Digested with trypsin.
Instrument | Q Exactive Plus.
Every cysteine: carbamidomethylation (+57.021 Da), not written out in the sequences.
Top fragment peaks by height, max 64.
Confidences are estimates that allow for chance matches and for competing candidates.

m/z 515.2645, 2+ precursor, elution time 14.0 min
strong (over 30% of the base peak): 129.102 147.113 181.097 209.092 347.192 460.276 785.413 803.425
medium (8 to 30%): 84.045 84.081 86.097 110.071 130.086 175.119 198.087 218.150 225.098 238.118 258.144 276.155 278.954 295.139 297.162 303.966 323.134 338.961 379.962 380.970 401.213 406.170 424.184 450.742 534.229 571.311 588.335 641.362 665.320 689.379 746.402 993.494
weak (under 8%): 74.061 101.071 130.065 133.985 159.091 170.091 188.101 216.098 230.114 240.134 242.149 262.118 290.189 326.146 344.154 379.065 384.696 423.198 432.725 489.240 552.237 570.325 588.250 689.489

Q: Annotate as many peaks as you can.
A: y(1) +K = 147.11 | y(2) +E = 276.16 | y(3) +A = 347.19 | y(4) +L = 460.28 | y(5) +Q = 588.34 | y(6) +T = 689.38 | y(7) +G = 746.40 | y(8) +G = 803.43 | y(9)++ +P = 450.74 | y(1)-H2O = 129.10 | y(1)-NH3 = 130.09 | y(2)-H2O = 258.14 | y(5)-H2O = 570.33 | y(5)-NH3 = 571.31 | y(8)-H2O = 785.41 | b(2)-H2O = 209.09 | b(4)-H2O = 323.13 | b(5)-H2O = 424.18 | b(6)-H2O = 552.24 | b(7)-H2O = 665.32 | GGT-H2O internal = 198.09 | GGT internal = 216.10 | TQ internal = 230.11 | QL internal = 242.15 | GGTQ internal = 344.15 | imm T = 74.06 | imm E-H2O = 84.05 | imm K-NH3 = 84.08 | imm L/I = 86.10 | imm Q = 101.07

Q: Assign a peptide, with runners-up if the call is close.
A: EPGGTQLAEK
P(correct): 99%